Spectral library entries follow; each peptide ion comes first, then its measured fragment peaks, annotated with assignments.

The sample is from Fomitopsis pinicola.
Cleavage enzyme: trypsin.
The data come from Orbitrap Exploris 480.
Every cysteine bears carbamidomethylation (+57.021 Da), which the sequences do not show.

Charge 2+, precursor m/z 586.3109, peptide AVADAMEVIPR
120.081 | 15.89,
129.103 | 9.54,
136.076 | 6.65,
143.118 | 52.78 <a2>,
171.113 | 20.19 <b2>,
174.435 | 4.48,
175.119 | 6.28 <y1>,
190.556 | 4.42,
201.123 | 5.20,
226.551 | 100.00,
242.149 | 4.69 <b3>,
258.109 | 5.98 <internal ADA>,
272.173 | 10.40 <y2>,
301.236 | 4.32,
342.067 | 6.18,
364.935 | 5.29,
378.626 | 4.78,
383.442 | 4.19,
427.080 | 5.27,
484.324 | 8.16 <y4>,
546.675 | 3.97,
613.364 | 13.42 <y5>,
744.402 | 9.67 <y6>,
815.445 | 18.91 <y7>,
845.194 | 4.86,
930.470 | 13.39 <y8>,
1001.509 | 30.69 <y9>
Conf.: near certain, 99%

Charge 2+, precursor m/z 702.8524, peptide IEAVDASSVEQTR
136.075 | 26.43,
174.709 | 10.12,
175.119 | 22.92 <y1>,
203.597 | 10.13,
204.134 | 23.35,
215.138 | 30.36 <a2>,
226.534 | 82.65,
226.566 | 100.00,
237.125 | 17.31,
243.133 | 67.96 <b2>,
244.164 | 11.36,
258.108 | 23.57 <internal EQ>,
261.154 | 11.70,
314.171 | 52.45 <b3>,
315.165 | 19.02,
333.175 | 25.99,
387.156 | 11.49,
446.260 | 16.75,
517.296 | 21.06,
627.118 | 13.34,
719.363 | 13.95 <y6>,
806.395 | 36.61 <y7>,
877.439 | 37.68 <y8>,
890.454 | 13.99,
992.460 | 63.27 <y9>,
1091.540 | 21.58 <y10>,
1162.579 | 41.76 <y11>
Conf.: near certain, 99%

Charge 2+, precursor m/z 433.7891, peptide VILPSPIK
120.081 | 10.57,
127.050 | 6.31,
129.102 | 20.34 <y1-H2O>,
130.086 | 11.03 <y1-NH3>,
136.076 | 8.22,
143.118 | 5.91,
145.061 | 9.34,
147.113 | 19.85 <y1>,
157.097 | 6.76 <internal PS-CO>,
157.133 | 31.47,
168.078 | 5.16,
171.113 | 5.66,
173.056 | 20.02,
173.129 | 6.52,
175.119 | 5.38,
183.149 | 17.43 <internal LP-CO>,
185.094 | 4.56 <internal PS>,
185.130 | 23.62,
185.165 | 100.00 <a2>,
187.144 | 11.41,
199.180 | 15.99 <internal IL-CO>,
208.953 | 5.85,
209.092 | 4.90,
210.951 | 11.27,
211.144 | 12.87 <internal LP>,
213.160 | 57.67 <b2>,
215.138 | 8.04,
226.119 | 10.97,
226.545 | 40.04,
227.175 | 5.59 <internal IL>,
228.136 | 5.91,
244.131 | 6.16,
244.165 | 7.11,
249.161 | 5.08,
260.198 | 4.35 <y2>,
264.135 | 4.90,
271.171 | 4.21 <y5++>,
272.124 | 10.40,
298.180 | 4.83,
328.698 | 7.33,
346.975 | 5.55,
357.250 | 45.31 <y3>,
363.025 | 9.04,
364.729 | 5.25,
365.224 | 4.58,
395.227 | 5.53 <internal LPSP>,
415.037 | 5.40,
421.267 | 7.14,
444.279 | 16.99 <y4>,
492.260 | 5.55,
514.310 | 18.60,
523.323 | 8.83 <y5-H2O>,
541.334 | 62.35 <y5>,
600.345 | 5.81,
605.341 | 5.04,
627.397 | 23.58,
636.412 | 5.45 <y6-H2O>,
654.417 | 58.64 <y6>,
711.421 | 5.16,
713.424 | 4.53,
728.443 | 64.11,
767.512 | 7.64,
768.505 | 4.28,
841.525 | 26.20
Conf.: near certain, 99%